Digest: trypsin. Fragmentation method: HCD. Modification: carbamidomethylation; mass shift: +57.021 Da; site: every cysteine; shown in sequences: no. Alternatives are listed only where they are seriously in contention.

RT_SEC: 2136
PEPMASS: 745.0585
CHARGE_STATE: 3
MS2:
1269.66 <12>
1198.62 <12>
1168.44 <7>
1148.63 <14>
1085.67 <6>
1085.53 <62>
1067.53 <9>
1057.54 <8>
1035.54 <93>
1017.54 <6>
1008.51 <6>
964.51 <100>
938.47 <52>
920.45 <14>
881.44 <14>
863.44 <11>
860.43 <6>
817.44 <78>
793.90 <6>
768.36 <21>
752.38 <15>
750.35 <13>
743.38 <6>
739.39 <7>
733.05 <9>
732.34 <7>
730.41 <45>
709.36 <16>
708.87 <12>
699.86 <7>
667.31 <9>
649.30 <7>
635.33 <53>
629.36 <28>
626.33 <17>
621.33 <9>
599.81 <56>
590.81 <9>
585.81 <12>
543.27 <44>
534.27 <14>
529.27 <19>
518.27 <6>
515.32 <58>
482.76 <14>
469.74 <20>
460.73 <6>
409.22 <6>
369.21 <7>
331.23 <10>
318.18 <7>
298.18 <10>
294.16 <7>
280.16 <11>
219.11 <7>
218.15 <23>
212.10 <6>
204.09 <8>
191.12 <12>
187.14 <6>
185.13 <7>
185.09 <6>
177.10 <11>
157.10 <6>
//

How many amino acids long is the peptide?
It has 22 residues.

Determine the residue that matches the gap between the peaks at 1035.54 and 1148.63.
The separation is 113.09, consistent with leucine or isoleucine (L/I) at residue mass 113.08.

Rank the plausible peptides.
{"VGHSQGTTIGFIAFSTNPSLAK": 0.99}

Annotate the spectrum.
157.10 b2, 185.09 PS internal, 185.13 IA internal, 191.12 AF-CO internal, 212.10 NP internal, 218.15 y2, 219.11 AF internal, 280.16 PSL-H2O internal, 294.16 b3, 298.18 PSL internal, 318.18 IGF internal, 331.23 y3, 369.21 PSLA internal, 409.22 y8 2+, 460.73 b10-H2O 2+, 469.74 b10 2+, 482.76 y9 2+, 515.32 y5, 518.27 y10 2+, 534.27 b11-H2O 2+, 543.27 b11 2+, 590.81 b12-H2O 2+, 599.81 b12 2+, 626.33 b13-H2O 2+, 629.36 y6, 635.33 b13 2+, 649.30 b7-H2O, 667.31 b7, 699.86 b14-H2O 2+, 708.87 b14 2+, 709.36 b14 2+ M+1, 730.41 y7, 739.39 prec-NH3 3+, 743.38 b15-H2O 2+, 750.35 b8-H2O, 752.38 b15 2+, 768.36 b8, 793.90 b16-H2O 2+, 817.44 y8, 863.44 b9-H2O, 881.44 b9, 920.45 b10-H2O, 938.47 b10, 964.51 y9, 1008.51 b20 2+, 1017.54 y10-H2O, 1035.54 y10, 1057.54 a11, 1085.53 b11, 1148.63 y11, 1198.62 b12, 1269.66 b13

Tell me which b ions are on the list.
b2, b3, b7, b8, b9, b10, b11, b12, b13, b14, b15 and b20.

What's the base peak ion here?
That peak, m/z 964.51, is y9: the last 9 residues (FSTNPSLAK), charge 1+.

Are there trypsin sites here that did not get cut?
No site was missed.

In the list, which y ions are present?
y2, y3, y5, y6, y7, y8, y9, y10 and y11.